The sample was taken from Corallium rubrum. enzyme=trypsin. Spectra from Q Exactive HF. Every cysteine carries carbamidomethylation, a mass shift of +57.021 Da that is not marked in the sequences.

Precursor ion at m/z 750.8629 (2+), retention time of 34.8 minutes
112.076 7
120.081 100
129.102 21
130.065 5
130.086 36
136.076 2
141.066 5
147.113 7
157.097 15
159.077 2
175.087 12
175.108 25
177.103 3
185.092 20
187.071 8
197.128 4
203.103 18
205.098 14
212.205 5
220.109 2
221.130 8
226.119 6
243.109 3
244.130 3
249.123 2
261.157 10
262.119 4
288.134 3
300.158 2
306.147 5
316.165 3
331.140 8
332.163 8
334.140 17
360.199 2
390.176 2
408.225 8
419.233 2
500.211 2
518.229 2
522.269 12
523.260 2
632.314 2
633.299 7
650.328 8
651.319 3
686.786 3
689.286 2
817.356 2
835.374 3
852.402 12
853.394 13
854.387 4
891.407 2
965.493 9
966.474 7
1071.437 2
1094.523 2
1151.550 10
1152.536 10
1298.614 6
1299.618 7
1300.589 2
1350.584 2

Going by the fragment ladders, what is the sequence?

Converting the precursor at m/z 750.8629 (2+) to neutral mass gives 1499.711 Da.

y series, C-terminal residue first, counted from water plus a proton (19.018):
y1 147.113: +128.095 = K
y2 261.157: +114.044 = N
y3 408.225: +147.068 = F
y4 522.269: +114.044 = N
y5 650.328: +128.059 = Q
y(n) 852.402: +202.074 = a mass that would fit A + M, or D + S
y(n) 965.493: +113.091 = L/I
y(n) 1094.523: +129.030 = E
y(n) 1151.550: +57.027 = G
y(n) 1298.614: +147.064 = F
Last y ion to whole peptide (MH+): 202.10 = perhaps T + T

Combined: <202.10>FGEL<202.074>QNFNK. These steps give only the mass of each gap. Each L may be isoleucine.

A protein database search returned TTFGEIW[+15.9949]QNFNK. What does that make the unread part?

202.10 = TT (calculated 202.095)
202.074 = W[+15.9949] (calculated 202.074)
The peptide's calculated mass is 1499.704 Da.

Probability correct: 90%
Marked peaks: 120.081 = immonium F | 130.086 = y1-NH3 | 175.108 = a2 | 129.102 = y1-H2O | 185.092 = b2-H2O | 203.103 = b2 | 334.140 = int FGE | 205.098 = int FG | 852.402 = y6 | 522.269 = y4 | 1151.550 = y9 | 261.157 = y2 | 965.493 = y7 | 332.163 = b3-H2O | 187.071 = int GE | 221.130 = int TF-CO | 650.328 = y5 | 331.140 = int W[+15.9949]Q | 408.225 = y3 | 147.113 = y1 | 1299.618 = y10 isotope | 633.299 = y5-NH3 | 1298.614 = y10 | 306.147 = int TFG | 262.119 = int NF | 244.130 = y2-NH3 | 288.134 = int TFG-H2O | 243.109 = int QN | 316.165 = int IW[+15.9949] | 177.103 = int FG-CO | 835.374 = y6-NH3 | 159.077 = int GE-CO | 300.158 = int GEI | 249.123 = int TF | 1094.523 = y8 | 518.229 = b5-H2O | 390.176 = int QNF